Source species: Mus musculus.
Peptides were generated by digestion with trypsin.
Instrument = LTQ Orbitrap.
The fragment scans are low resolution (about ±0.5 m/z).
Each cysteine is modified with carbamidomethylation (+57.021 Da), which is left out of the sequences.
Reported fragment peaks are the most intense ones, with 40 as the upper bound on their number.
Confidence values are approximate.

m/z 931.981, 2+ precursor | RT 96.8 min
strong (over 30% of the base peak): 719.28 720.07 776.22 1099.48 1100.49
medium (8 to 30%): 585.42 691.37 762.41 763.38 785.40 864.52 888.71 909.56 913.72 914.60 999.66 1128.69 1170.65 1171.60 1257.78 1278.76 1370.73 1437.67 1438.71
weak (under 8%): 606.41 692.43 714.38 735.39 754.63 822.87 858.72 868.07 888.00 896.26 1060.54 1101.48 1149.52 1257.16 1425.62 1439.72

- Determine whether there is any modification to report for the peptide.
  Yes (a heavy SILAC label on R16).

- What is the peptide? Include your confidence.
    GANLHLEETLAEFWAR[Label:13C(6)] - 0.99

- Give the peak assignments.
  585.42: y4, 606.41: b6, 714.38: y5, 735.39: b7, 754.63: y12++, 785.40: y6, 864.52: b8, 868.07: y14++, 999.66: y8, 1060.54: b10-H2O, 1128.69: y9, 1257.78: y10, 1278.76: b12, 1370.73: y11

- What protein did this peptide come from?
  Glypican-1 (Gpc1, Q9QZF2), residues 154 to 169.

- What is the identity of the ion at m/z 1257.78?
  Assignment for m/z 1257.78: y10, i.e. the last 10 residues (EETLAEFWAR), charge 1+.